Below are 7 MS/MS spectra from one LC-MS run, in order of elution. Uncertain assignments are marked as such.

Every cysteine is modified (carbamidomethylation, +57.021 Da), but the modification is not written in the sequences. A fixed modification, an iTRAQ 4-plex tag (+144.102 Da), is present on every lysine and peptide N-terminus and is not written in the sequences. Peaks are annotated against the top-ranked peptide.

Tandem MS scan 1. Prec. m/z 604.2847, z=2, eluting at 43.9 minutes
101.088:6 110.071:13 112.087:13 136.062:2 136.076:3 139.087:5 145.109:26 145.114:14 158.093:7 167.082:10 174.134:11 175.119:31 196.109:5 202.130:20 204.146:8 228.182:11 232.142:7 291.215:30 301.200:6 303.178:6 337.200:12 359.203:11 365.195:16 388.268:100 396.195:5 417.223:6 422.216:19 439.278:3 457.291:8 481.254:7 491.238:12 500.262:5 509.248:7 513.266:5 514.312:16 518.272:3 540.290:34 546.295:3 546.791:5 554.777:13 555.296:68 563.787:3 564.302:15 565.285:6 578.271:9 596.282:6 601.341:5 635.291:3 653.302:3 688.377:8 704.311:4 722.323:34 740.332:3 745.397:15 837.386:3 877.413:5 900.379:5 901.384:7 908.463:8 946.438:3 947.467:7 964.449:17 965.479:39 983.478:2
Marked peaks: 388.268 = y2, 555.296 = precursor-H3PO4++, 722.323 = b7-H3PO4, 291.215 = y1, 145.109 = tag ion, 202.130 = b1, 422.216 = b3, 365.195 = b2, 514.312 = y4-H3PO4, 745.397 = y7-H3PO4, 337.200 = a2, 491.238 = b4-H2O, 174.134 = a1, 578.271 = b5-H2O, 688.377 = y6-H3PO4, 457.291 = y3-H3PO4, 908.463 = y8-H3PO4, 509.248 = b4, 481.254 = a4, 596.282 = b5, 601.341 = y5-H3PO4, 136.076 = Imm-Y, 635.291 = b6-H2O, 653.302 = b6
Candidates, best first:
- GYGSSGS(+79.97)PK - 99%
Monoisotopic mass: 1206.5526 Da
Cleavages seen: 8 of 8
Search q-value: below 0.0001
Organism: Mus musculus
Measured neutral mass: 1206.555 Da

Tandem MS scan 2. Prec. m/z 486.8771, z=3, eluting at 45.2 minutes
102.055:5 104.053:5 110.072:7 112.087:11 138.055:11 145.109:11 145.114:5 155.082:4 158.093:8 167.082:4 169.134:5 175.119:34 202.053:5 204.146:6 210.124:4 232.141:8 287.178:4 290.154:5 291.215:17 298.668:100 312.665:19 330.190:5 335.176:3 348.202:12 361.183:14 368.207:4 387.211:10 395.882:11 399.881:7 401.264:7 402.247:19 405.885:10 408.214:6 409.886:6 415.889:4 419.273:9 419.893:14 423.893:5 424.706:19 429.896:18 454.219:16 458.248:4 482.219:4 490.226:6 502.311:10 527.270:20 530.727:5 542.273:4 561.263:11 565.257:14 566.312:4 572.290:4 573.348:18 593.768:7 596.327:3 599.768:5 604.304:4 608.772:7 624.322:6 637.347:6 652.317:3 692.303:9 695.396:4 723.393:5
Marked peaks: 175.119 = y1, 424.706 = y7++, 454.219 = precursor-H3PO4+++, 361.183 = y3, 565.257 = y10-H3PO4++, 145.109 = tag ion, 112.087 = Imm-R-NH3, 561.263 = y5, 692.303 = y6, 158.093 = y1-NH3, 232.141 = b1, 593.768 = b10-H3PO4++, 490.226 = y4, 204.146 = a1, 104.053 = Imm-M, 102.055 = Imm-E, 482.219 = y8++, 335.176 = b5-H3PO4++
Candidates, best first:
- SPS(+79.97)DRMAEGER - 95%
Monoisotopic mass: 1457.6092 Da
Cleavages seen: 8 of 10
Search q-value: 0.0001
Organism: Mus musculus
Measured neutral mass: 1457.609 Da

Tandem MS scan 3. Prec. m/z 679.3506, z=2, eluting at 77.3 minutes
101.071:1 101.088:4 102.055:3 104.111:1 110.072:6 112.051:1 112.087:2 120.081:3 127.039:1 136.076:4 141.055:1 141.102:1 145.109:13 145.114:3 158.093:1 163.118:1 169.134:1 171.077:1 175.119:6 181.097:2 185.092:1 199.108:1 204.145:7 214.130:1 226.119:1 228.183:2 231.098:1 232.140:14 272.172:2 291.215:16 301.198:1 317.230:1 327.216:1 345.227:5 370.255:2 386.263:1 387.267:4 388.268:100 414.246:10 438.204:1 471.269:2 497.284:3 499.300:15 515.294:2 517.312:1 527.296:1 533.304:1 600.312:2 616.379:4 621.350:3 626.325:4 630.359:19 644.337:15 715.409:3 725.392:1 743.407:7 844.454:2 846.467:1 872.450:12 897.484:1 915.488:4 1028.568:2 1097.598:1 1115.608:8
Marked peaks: 388.268 = y2, 630.359 = precursor-H3PO4++, 291.215 = y1, 644.337 = b5-H3PO4, 499.300 = y3-H2O, 232.140 = b1, 145.109 = tag ion, 872.450 = b7-H3PO4, 414.246 = b3-H3PO4, 204.145 = a1, 743.407 = b6-H3PO4, 345.227 = b2, 915.488 = y7-H3PO4, 616.379 = y4, 102.055 = Imm-E, 1028.568 = y8-H3PO4, 370.255 = y2-H2O, 515.294 = b4-H3PO4, 517.312 = y3, 317.230 = a2, 231.098 = internal TE, 846.467 = y6, 327.216 = b2-H2O
Candidates, best first:
- SLS(+79.97)TEVEPK - 98%
Monoisotopic mass: 1356.6781 Da
Cleavages seen: 7 of 8
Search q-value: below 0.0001
Organism: Mus musculus
Measured neutral mass: 1356.687 Da

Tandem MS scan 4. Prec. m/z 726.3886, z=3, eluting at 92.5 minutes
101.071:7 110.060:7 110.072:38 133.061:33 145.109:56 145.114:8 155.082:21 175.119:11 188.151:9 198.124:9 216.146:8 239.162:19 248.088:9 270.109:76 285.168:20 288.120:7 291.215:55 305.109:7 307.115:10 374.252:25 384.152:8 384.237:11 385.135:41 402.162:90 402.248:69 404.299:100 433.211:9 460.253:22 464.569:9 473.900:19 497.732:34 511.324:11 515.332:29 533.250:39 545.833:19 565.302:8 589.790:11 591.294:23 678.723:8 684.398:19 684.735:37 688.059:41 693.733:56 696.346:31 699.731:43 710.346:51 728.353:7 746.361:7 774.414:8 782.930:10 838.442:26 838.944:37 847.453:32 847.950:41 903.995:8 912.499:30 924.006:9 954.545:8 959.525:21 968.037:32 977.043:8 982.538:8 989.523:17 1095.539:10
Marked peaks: 404.299 = y2, 402.248 = b3, 693.733 = precursor-H3PO4+++, 145.109 = tag ion, 291.215 = y1, 838.944 = b14-H3PO4++ isotope, 515.332 = b4, 838.442 = b14-H3PO4++, 374.252 = a3, 285.168 = b2-H2O, 545.833 = b9-H3PO4++, 989.523 = y7, 384.237 = b3-H2O, 511.324 = b8++, 782.930 = y12-H3PO4++, 188.151 = a1, 216.146 = b1, 101.071 = Imm-Q
Candidates, best first:
- ASVIPRPRS(+79.97)PNMQDLK - 90%
Monoisotopic mass: 2176.1431 Da
Cleavages seen: 7 of 15
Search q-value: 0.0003
Organism: Mus musculus
Measured neutral mass: 2176.144 Da

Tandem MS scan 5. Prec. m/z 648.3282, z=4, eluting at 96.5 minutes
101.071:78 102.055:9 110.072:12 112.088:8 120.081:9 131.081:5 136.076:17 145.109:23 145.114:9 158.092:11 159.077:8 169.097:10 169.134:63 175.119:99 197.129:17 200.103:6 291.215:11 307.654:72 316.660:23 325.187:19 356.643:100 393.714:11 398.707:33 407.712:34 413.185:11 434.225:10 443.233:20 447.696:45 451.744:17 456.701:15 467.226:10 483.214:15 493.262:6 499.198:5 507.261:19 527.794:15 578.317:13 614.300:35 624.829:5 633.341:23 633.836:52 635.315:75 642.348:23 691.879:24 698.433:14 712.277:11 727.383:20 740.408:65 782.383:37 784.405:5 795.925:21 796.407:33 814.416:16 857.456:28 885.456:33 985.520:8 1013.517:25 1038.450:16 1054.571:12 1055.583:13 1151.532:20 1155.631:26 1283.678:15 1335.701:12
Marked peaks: 356.643 = b4++, 175.119 = y1, 101.071 = Imm-Q, 635.315 = y5, 307.654 = b4-H3PO4++, 740.408 = y11++, 169.134 = internal PV-CO, 633.836 = y9-NH3++, 447.696 = b6-H2O++, 782.383 = y6, 614.300 = b4-H3PO4, 407.712 = b6-H3PO4++, 885.456 = b7-H3PO4, 1155.631 = y8, 1013.517 = b8-H3PO4, 691.879 = y10++, 642.348 = y9++, 145.109 = tag ion, 633.341 = y9-H2O++, 795.925 = y12-NH3++, 727.383 = b5-H3PO4, 443.233 = b7-H3PO4++, 507.261 = b8-H3PO4++, 325.187 = internal QPV, 197.129 = internal PV, 136.076 = Imm-Y, 814.416 = b6-H3PO4, 483.214 = b7-H2O++, 456.701 = b6++, 1283.678 = y9, 527.794 = y7++, 698.433 = internal PVQTK, 578.317 = y8++, 1055.583 = y7 isotope, 1054.571 = y7, 413.185 = b5++, 158.092 = y1-NH3, 712.277 = b4, 169.097 = internal PA, 467.226 = y3, 102.055 = Imm-E, 120.081 = Imm-F, 112.088 = Imm-R-NH3, 159.077 = internal SA, 200.103 = internal AQ, 131.081 = internal SA-CO
Candidates, best first:
- S(+79.97)REDLSAQPVQTKFPAYER - 99%
Monoisotopic mass: 2589.2832 Da
Cleavages seen: 12 of 18
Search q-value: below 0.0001
Organism: Mus musculus
Measured neutral mass: 2589.284 Da

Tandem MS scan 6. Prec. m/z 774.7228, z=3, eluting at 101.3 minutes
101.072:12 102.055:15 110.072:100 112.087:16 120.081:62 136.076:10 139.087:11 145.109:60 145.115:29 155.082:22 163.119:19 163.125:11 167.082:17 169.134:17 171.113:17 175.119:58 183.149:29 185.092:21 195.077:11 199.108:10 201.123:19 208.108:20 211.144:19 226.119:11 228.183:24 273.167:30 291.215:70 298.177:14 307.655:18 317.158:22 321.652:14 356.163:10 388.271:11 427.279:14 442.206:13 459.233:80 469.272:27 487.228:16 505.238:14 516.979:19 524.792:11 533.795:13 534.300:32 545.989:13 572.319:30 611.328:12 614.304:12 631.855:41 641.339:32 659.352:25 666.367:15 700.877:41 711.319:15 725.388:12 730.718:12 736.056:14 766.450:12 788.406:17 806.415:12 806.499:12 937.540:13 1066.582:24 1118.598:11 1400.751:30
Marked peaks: 459.233 = b3, 291.215 = y1, 120.081 = Imm-F, 145.109 = tag ion, 631.855 = y8++, 641.339 = b5-H2O, 534.300 = y3, 273.167 = b1, 572.319 = b4, 469.272 = y5++, 659.352 = b5, 1066.582 = y6, 788.406 = b6-H2O, 666.367 = y9-H3PO4++, 102.055 = Imm-E, 442.206 = b3-NH3, 937.540 = y5, 533.795 = y6++, 806.499 = y4, 806.415 = b6, 101.072 = Imm-Q, 524.792 = y6-H2O++
Candidates, best first:
- QADLSFSS(+79.97)PVEMKNEK - 95%
Monoisotopic mass: 2321.1340 Da
Cleavages seen: 11 of 15
Organism: Mus musculus
Measured neutral mass: 2321.147 Da

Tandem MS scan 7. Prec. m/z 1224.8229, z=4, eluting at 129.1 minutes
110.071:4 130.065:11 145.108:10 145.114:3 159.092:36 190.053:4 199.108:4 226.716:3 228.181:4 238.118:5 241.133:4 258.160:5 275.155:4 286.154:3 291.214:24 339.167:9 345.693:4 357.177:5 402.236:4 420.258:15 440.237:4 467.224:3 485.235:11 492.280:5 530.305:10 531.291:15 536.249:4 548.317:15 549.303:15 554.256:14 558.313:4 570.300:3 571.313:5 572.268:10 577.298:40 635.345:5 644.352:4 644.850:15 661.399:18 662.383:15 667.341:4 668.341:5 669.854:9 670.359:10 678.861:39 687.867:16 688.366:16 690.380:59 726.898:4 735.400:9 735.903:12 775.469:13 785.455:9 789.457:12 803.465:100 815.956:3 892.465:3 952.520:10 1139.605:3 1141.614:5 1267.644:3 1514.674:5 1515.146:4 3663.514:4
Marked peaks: 803.465 = b6, 690.380 = b5, 577.298 = b4, 678.861 = b12-H3PO4++, 159.092 = Imm-W, 291.214 = y1, 661.399 = y4, 662.383 = a5, 531.291 = y3-NH3, 420.258 = y2, 549.303 = a4, 548.317 = y3, 775.469 = a6, 789.457 = y5, 735.903 = b13-H3PO4++ isotope, 145.108 = tag ion, 530.305 = y3-H2O, 952.520 = y6, 735.400 = b13-H3PO4++, 785.455 = b6-H2O, 571.313 = b10-H3PO4++, 258.160 = internal WV-CO, 1141.614 = b10-H3PO4, 492.280 = b8-H3PO4++, 635.345 = b11-H3PO4++, 440.237 = b3, 345.693 = b5++, 110.071 = Imm-H, 402.236 = b6++, 1267.644 = y8, 286.154 = internal WV
Candidates, best first:
- THGHLIPT(+79.97)GTQSLWVGNSDEDEEQEEKNEEWYQLQEK - 80%
- THGHLIPTGT(+79.97)QSLWVGNSDEDEEQEEKNEEWYQLQEK - 5%
The site of the modification is ambiguous.
Organism: Mus musculus
Measured neutral mass: 4895.262 Da

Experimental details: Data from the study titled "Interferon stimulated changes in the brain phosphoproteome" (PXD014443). The sample was taken from Mus musculus. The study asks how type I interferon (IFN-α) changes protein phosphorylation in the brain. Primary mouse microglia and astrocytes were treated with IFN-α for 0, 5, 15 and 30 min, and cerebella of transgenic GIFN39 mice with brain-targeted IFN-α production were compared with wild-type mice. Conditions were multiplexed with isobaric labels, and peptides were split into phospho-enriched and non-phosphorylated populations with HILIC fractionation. Conditions of this sample: material: primary astrocytes; extract: singly phosphorylated peptides; fraction: 2. Enzyme: trypsin. Data were collected on Q Exactive.